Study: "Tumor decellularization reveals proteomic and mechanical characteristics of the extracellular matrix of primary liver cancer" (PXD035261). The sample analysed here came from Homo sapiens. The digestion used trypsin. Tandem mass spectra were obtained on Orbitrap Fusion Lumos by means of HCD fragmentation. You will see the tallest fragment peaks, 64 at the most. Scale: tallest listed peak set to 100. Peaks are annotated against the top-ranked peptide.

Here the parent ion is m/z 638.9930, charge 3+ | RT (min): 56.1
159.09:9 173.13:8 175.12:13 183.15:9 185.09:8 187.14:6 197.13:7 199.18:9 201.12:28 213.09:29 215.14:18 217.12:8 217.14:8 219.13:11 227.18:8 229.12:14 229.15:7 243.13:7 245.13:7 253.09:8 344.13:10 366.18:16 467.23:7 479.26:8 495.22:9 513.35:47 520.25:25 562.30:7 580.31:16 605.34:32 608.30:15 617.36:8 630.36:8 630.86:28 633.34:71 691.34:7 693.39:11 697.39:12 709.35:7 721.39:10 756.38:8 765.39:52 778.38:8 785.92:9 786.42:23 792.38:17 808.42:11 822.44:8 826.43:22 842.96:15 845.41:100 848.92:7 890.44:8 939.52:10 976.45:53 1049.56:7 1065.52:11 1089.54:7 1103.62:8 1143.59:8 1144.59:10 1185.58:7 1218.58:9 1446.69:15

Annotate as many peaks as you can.
int. PD-28 185.09
int. LT-28 187.14
int. LT-18 197.13
y2-18 201.12
int. PD 213.09
int. LT 215.14
int. ML-28 217.14
y2 219.13
int. LD 229.12
int. LE 243.13
int. ML 245.13
int. DH 253.09
int. PDM 344.13
int. LDH 366.18
int. DHLT 467.23
int. LDHL 479.26
int. ELDH 495.22
b4 520.25
a5 605.34
b5 633.34
y6 697.39
b13(2+) 792.38
y7-18 808.42
y7 826.43
b7 845.41
b14(2+) 848.92
b15-18(2+) 890.44
y8 939.52
b8 976.45
b9 1089.54
y10 1185.58
b10 1218.58
b12 1446.69

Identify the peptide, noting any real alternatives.
RFESIPDMLELDHLTV
Probability: 99%
Alternatives: nothing close

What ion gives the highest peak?
m/z 845.41 is due to b7, that is, the first 7 residues (RFESIPD), charge 1+.

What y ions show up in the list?
y2, y6, y7, y8 and y10.

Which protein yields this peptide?
UTP--glucose-1-phosphate uridylyltransferase (UGP2, Q16851), residues 445 to 460.